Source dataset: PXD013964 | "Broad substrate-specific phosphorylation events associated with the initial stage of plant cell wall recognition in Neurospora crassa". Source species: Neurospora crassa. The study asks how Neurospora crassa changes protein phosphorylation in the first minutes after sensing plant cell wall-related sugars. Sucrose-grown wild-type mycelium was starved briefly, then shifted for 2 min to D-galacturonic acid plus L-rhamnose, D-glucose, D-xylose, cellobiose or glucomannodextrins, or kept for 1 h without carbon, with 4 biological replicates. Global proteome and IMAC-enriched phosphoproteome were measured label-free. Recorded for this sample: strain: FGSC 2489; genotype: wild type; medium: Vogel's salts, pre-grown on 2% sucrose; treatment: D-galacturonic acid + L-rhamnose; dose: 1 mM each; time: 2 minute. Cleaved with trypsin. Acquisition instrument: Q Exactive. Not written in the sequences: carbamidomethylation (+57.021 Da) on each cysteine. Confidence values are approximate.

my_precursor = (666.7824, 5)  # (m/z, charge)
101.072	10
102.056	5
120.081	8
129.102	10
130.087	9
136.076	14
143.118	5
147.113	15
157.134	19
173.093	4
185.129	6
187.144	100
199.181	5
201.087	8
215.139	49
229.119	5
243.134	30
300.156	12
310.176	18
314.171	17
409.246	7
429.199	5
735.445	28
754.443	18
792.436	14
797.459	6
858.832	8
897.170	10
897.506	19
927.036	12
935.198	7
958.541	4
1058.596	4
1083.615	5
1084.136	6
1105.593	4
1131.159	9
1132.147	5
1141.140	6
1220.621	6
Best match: TLLEAIDAIEPPKRPTDKPLRLPLQDVYK
ID confidence: 0.90
Other candidates: none found
Monoisotopic mass: 3328.8759 Da
Precursor error: -0.1 ppm
Share of listed intensity explained: 84%
Bonds covered: 10 of 28
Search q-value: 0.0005
From protein: Elongation factor 1-alpha (tef-1, Q01372)
Location: 226-254
Neutral mass: 3328.876 Da
Fragment annotation:
101.072	10 [imm. Q]
102.056	5 [imm. E]
120.081	8 [unknown]
129.102	10 [y1-H2O]
130.087	9 [y1-NH3]
136.076	14 [imm. Y]
143.118	5 [unknown]
147.113	15 [y1]
157.134	19 [int AI-CO]
173.093	4 [int EA-CO]
185.129	6 [int AI]
187.144	100 [a2]
199.181	5 [unknown]
201.087	8 [int EA]
215.139	49 [b2]
229.119	5 [int ID]
243.134	30 [int LE]
300.156	12 [int AID]
310.176	18 [y2]
314.171	17 [int LEA]
409.246	7 [y3]
429.199	5 [int EAID]
735.445	28 [y12++]
754.443	18 [y19+++]
792.436	14 [unknown]
797.459	6 [y20+++]
858.832	8 [y22+++]
897.170	10 [y23+++]
897.506	19 [y23+++ 13C]
927.036	12 [unknown]
935.198	7 [unknown]
958.541	4 [y25+++]
1058.596	4 [unknown]
1083.615	5 [unknown]
1084.136	6 [unknown]
1105.593	4 [unknown]
1131.159	9 [y19++]
1132.147	5 [unknown]
1141.140	6 [unknown]
1220.621	6 [unknown]